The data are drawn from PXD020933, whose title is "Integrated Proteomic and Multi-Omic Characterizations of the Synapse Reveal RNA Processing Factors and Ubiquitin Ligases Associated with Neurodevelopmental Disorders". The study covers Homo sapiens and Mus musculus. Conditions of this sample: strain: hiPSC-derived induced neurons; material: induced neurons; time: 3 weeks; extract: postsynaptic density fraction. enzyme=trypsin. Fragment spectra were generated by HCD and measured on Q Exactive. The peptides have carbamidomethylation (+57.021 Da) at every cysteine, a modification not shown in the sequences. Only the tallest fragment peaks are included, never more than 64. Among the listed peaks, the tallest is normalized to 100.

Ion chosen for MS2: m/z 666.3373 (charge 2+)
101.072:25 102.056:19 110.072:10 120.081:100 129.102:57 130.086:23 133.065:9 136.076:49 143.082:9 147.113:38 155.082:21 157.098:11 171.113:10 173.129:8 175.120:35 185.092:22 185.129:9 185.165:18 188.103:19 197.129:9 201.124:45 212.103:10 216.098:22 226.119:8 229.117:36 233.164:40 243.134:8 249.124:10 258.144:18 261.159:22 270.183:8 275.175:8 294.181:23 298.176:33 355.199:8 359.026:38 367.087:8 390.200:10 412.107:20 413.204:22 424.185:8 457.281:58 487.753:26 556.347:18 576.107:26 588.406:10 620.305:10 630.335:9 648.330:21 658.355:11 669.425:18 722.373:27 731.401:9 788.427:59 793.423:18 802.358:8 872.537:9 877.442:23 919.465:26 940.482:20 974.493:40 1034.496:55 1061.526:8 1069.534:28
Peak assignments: 175.120: y1+ +R, 731.401: y6+, 788.427: y7+ +G, 919.465: y8+ +M, 1034.496: y9+ +D, 185.092: b2+ +(fo)-GV, 298.176: b3+ +I, 413.204: b4+ +D, 157.098: a2+, 270.183: a3+, 102.056: imm(E)
Likeliest peptide: (fo)-GVIDMGNSLIER - moderate